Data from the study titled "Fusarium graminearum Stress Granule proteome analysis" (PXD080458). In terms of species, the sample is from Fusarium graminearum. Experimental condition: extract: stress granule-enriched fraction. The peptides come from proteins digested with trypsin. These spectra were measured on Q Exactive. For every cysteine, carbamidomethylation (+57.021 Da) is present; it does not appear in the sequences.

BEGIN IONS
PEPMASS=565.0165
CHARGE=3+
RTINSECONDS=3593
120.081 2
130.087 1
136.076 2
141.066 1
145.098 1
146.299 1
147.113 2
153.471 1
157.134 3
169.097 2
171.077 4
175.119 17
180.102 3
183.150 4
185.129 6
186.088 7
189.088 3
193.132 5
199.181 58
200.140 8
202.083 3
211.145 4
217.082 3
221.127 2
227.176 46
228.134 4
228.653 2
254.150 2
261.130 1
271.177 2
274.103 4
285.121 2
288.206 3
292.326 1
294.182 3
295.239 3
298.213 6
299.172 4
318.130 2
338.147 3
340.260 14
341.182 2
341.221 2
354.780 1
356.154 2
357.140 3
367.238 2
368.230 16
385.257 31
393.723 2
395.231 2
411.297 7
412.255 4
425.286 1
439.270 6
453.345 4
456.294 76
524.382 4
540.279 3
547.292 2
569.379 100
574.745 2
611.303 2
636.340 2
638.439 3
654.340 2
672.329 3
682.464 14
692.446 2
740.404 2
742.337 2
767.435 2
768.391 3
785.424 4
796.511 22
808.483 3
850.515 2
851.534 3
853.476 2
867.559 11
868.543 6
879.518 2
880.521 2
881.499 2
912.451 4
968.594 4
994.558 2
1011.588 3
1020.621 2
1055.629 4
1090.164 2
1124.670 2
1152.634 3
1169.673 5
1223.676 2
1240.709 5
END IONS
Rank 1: LILLANSTANIIAPIR (confidence 99%)
PTMs: none | Error: -1.3 ppm | Intensity explained: 80% | Backbone bonds with an ion: 13 of 15 | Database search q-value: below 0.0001 | Precursor neutral mass: 1692.028 Da
Peak annotations: int(LA-CO) at 157.134, int(AP) at 169.097, int(ST-H2O) at 171.077, y1 at 175.119, int(PI-CO) at 183.150, int(LA) at 185.129, int(AN) at 186.088, int(ST) at 189.088, y3²⁺ at 193.132, a2 at 199.181, int(NI-CO) at 200.140, int(NS) at 202.083, int(PI) at 211.145, b2 at 227.176, int(NI) at 228.134, y4²⁺ at 228.653, y2-NH3 at 271.177, y2 at 288.206, int(LLA) at 298.213, int(LAN) at 299.172, b3 at 340.260, int(NII) at 341.221, y3-NH3 at 368.230, y3 at 385.257, int(ILLA) at 411.297, int(LLAN) at 412.255, y4-NH3 at 439.270, b4 at 453.345, y4 at 456.294, b5 at 524.382, y5 at 569.379, y6 at 682.464, y7 at 796.511, y8-NH3 at 850.515, b9-NH3 at 880.521, y9 at 968.594, b10-NH3 at 994.558, b10 at 1011.588, y10 at 1055.629, b11 at 1124.670, y11-NH3 at 1152.634, y11 at 1169.673, y12-NH3 at 1223.676, y12 at 1240.709